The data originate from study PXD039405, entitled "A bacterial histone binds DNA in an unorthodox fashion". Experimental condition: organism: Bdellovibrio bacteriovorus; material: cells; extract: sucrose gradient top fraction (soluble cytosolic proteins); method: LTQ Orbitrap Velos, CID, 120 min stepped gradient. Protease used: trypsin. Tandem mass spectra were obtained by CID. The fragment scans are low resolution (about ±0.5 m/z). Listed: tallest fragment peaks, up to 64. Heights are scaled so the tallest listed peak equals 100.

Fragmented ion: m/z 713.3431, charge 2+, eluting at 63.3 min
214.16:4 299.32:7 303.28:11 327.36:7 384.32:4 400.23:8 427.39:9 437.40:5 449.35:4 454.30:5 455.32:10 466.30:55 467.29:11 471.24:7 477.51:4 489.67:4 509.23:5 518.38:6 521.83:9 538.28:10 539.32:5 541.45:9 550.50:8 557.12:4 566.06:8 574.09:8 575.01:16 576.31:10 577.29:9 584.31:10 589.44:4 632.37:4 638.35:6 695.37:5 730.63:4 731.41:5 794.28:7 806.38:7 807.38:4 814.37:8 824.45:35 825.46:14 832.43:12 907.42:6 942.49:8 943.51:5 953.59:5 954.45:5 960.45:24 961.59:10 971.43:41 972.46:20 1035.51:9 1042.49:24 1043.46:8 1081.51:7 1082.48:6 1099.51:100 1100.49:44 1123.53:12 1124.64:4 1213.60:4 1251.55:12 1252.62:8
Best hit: GGVLGAM(ox)ETQYQR (99%)
PTMs: oxidation on M7
Elemental formula: C59H96N18O21S
Precursor mass error: -0.1 ppm
Share of listed intensity explained: 77%
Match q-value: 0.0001
Neutral mass: 1424.672 Da
Marked peaks: b(3) at 214.16 | a(4) at 299.32 | y(2) at 303.28 | b(4) at 327.36 | b(5) at 384.32 | b(6)-H2O at 437.40 | b(6) at 455.32 | y(3) at 466.30 | y(3) iso1 at 467.29 | y(8)(2+) at 521.83 | y(9)-H2O(2+) at 541.45 | y(9)(2+) at 550.50 | y(4)-H2O at 576.31 | b(7)-H2O at 584.31 | y(5) at 695.37 | b(8) at 731.41 | y(6)-H2O at 806.38 | b(9)-H2O at 814.37 | y(6) at 824.45 | y(6) iso1 at 825.46 | b(9) at 832.43 | b(10)-H2O at 942.49 | y(7)-NH3 at 954.45 | b(10) at 960.45 | b(10) iso1 at 961.59 | y(7) at 971.43 | y(7) iso1 at 972.46 | y(8) at 1042.49 | y(8) iso1 at 1043.46 | y(9)-H2O at 1081.51 | y(9) at 1099.51 | y(9) iso1 at 1100.49 | b(11) at 1123.53 | b(11) iso1 at 1124.64 | b(12) at 1251.55 | b(12) iso1 at 1252.62